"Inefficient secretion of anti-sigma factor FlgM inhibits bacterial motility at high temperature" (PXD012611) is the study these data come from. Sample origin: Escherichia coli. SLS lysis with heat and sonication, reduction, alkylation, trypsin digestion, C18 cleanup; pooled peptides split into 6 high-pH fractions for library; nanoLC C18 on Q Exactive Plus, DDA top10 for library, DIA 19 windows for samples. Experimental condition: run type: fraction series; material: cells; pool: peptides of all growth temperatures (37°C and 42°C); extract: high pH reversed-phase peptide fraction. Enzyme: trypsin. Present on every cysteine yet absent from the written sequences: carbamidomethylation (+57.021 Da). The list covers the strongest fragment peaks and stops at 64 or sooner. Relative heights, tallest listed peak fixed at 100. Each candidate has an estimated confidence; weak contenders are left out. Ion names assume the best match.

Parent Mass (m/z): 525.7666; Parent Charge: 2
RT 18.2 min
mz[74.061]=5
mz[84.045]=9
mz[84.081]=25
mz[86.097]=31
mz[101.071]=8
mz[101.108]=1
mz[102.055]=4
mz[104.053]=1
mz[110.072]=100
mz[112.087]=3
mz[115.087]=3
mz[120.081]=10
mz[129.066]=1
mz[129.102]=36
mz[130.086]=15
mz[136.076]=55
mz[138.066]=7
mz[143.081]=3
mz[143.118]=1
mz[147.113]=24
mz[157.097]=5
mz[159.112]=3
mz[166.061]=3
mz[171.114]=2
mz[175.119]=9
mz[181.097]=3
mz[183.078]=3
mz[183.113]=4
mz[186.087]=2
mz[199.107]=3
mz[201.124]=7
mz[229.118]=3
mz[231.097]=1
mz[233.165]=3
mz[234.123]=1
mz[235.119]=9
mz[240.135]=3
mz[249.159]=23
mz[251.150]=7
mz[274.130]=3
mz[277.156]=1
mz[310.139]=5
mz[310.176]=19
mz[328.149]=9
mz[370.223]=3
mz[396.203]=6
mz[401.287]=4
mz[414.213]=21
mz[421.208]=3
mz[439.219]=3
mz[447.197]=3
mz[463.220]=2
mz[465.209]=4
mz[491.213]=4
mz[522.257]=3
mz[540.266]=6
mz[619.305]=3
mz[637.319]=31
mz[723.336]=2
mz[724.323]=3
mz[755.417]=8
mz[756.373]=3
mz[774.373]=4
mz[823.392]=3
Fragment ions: 147.113 y(1) | 310.176 y(2) | 439.219 y(3) | 540.266 y(4) | 637.319 y(5) | 774.373 y(6) | 277.156 b(2) | 414.213 b(3) | 129.102 y(1)-H2O | 130.086 y(1)-NH3 | 421.208 y(3)-H2O | 522.257 y(4)-H2O | 619.305 y(5)-H2O | 756.373 y(6)-H2O | 396.203 b(3)-H2O | 249.159 a(2) | 171.114 internal PT-CO | 181.097 internal PT-H2O | 199.107 internal PT | 231.097 internal TE | 235.119 internal HP | 251.150 internal LH | 310.139 internal PTE-H2O | 328.149 internal PTE | 465.209 internal HPTE | 491.213 internal PTEY | 74.061 imm(T) | 84.045 imm(E-H2O) | 84.081 imm(K-NH3) | 86.097 imm(L/I) | 101.108 imm(K) | 102.055 imm(E) | 110.072 imm(H) | 136.076 imm(Y)
Candidate peptides:
#1 YLHPTEYK	0.99
Modifications: none
Formula: C50H71N11O14
Calculated monoisotopic mass: 1049.5182 Da
Precursor mass error: +0.4 ppm
Matched intensity: 81%
Cleavages seen: 6 of 7
From protein: GTP pyrophosphokinase (relA, P0AG22)
Protein positions: 205-212
Species: Escherichia coli
Order not shown by the fragments: Y1-L2